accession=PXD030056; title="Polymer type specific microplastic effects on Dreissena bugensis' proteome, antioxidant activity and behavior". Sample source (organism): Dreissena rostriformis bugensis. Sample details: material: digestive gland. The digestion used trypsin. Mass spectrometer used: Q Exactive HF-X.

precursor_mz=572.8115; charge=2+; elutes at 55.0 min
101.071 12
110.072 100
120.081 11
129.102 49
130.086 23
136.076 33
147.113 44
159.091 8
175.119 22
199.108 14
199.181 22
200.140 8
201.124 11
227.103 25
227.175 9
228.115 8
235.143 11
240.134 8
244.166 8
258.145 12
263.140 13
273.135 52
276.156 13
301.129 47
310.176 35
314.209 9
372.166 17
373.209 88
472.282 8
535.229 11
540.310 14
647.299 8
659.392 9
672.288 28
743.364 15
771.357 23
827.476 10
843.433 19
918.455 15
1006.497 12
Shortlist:
1) ILTAVDEANAK | 60%
Measured neutral mass: 1143.608 Da
Fragment matches:
147.11  y1+
647.30  y6+
918.46  y9+
227.18  b2+
129.10  y1-H2O+
130.09  y1-NH3+
200.14  y2-H2O+
201.12  y2-NH3+
199.18  a2+